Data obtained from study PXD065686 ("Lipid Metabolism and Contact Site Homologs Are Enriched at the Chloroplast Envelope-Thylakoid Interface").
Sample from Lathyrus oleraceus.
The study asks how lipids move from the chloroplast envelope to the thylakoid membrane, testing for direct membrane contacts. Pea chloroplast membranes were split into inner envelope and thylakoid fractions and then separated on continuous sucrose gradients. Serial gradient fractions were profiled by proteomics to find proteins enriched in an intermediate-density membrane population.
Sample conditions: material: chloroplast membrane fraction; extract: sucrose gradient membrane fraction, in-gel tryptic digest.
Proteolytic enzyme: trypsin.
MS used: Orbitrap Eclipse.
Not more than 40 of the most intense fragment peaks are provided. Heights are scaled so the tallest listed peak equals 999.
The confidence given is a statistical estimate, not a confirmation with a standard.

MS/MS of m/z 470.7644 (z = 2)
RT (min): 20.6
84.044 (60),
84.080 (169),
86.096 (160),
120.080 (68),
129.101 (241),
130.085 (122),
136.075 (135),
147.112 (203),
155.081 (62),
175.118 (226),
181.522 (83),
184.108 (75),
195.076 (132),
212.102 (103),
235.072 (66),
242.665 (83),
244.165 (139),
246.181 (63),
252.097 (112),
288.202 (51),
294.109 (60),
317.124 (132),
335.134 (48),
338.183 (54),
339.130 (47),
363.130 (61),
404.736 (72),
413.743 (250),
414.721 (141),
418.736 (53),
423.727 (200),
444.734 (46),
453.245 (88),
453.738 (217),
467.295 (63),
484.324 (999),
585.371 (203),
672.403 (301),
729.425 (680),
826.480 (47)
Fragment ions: y1 +R 175.12 | y2 +L 288.20 | y4 +PV 484.32 | y4++ 242.67 | y5 +T 585.37 | y6 +S 672.40 | y7 +G 729.43 | y8 +P 826.48 | y8++ 413.74 | b2 +NP 212.10 | y4-NH3 467.30 | y8-H2O++ 404.74 | b2-NH3 195.08 | b3-NH3 252.10 | b4-NH3 339.13 | a2 184.11 | PG internal 155.08 | imm. L/I 86.10
Proposed peptide: NPGSTPVLR
Certainty: secure
Modifications: none
Precursor mass error: +0.5 ppm
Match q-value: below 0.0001
From protein: Peroxisomal membrane protein PMP30B (KIW84_075080, A0A9D4ZXN0)
Location: 76-84
Organism: Pisum sativum
Residues whose order the peaks leave open: P6-V7